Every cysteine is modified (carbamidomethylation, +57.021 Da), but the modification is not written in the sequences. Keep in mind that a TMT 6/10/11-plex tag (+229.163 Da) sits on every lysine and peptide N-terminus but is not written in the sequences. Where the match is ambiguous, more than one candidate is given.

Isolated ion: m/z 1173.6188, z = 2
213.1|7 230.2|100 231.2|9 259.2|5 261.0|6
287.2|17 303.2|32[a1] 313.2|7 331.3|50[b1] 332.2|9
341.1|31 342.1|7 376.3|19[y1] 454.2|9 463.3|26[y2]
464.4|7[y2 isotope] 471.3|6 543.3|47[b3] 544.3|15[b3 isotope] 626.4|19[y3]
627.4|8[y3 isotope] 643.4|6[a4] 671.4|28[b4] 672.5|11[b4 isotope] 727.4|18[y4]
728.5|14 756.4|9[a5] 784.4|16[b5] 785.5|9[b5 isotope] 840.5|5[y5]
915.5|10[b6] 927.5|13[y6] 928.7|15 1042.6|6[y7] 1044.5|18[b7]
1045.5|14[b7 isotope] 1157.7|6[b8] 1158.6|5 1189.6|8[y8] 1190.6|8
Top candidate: TPDQIMELFDSITYSK, probability 99%
Elemental formula: C100[13C]8H170N20[15N]2O33S
Monoisotopic mass: 2345.2230 Da
Matched intensity: 61%
Cleavages seen: 14 of 15
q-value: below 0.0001
From protein: Aminopeptidase N (Anpep, P97449)
Taxon: Mus musculus
Observed mass: 2345.223 Da

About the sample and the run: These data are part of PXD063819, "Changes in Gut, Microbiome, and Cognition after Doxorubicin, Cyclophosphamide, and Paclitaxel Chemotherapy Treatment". Taxon: Mus musculus. The proteins underwent trypsin digestion. Spectra were acquired on Orbitrap Eclipse. MS2 resolution: low (0.5 m/z tolerance).